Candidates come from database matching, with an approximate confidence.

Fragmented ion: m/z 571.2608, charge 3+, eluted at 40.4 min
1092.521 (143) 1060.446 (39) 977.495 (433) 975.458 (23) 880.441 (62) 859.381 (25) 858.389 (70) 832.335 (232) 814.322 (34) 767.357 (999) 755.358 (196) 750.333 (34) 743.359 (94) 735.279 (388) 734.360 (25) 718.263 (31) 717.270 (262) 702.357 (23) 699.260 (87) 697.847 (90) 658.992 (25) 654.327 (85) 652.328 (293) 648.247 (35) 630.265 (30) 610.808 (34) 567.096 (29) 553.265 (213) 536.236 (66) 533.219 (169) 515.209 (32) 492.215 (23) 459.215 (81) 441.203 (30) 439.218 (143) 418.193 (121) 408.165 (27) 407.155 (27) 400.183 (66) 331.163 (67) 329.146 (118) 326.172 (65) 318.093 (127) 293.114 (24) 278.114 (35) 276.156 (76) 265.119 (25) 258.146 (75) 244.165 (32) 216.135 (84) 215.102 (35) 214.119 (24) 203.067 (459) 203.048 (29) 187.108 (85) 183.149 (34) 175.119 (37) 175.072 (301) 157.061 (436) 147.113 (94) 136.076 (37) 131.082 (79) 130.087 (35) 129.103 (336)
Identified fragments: y1 +K = 147.113, y2 +E = 276.156, y3 +Y = 439.218, y4 +N = 553.265, y5 +V = 652.328, y6 +D = 767.357, y7 +I = 880.441, y8 +P = 977.495, y9 +D = 1092.521, y10 2+ +K = 610.808, y11 2+ +S = 654.327, y12 2+ +S = 697.847, y13 2+ +D = 755.358, b2 +SD = 203.067, b3 +D = 318.093, b7 = 735.279, b8 +P = 832.335, b10 +ID = 1060.446, y1-H2O = 129.103, y1-NH3 = 130.087, y2-H2O = 258.146, y4-NH3 = 536.236, y6-NH3 = 750.333, b7-H2O = 717.270, b8-H2O = 814.322, a2 = 175.072, int(DV-CO) = 187.108, int(VN) = 214.119, int(DV) = 215.102, int(SK) = 216.135, int(YE-CO) = 265.119, int(NY) = 278.114, int(YE) = 293.114, int(DPI) = 326.172, int(DVN) = 329.146, int(SKD) = 331.163, int(NYE) = 407.155, int(DSSK) = 418.193, imm Y = 136.076
Leading candidate: SDDSSKDPIDVNYEK 0.99
Modifications: none; Chemical formula: C71H110N18O31; Calculated mass: 1710.7584 Da; Precursor error: +1.2 ppm; Matched intensity: 79%; Bonds covered: 13 of 14; Protein's organism: Homo sapiens

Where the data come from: Species sampled: Homo sapiens. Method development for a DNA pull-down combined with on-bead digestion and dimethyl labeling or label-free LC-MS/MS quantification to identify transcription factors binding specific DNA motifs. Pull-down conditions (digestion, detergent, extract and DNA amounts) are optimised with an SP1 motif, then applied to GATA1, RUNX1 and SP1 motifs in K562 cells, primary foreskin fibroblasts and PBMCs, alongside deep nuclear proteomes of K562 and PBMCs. Experimental condition: method: label-free. The experiment used HCD for fragmentation.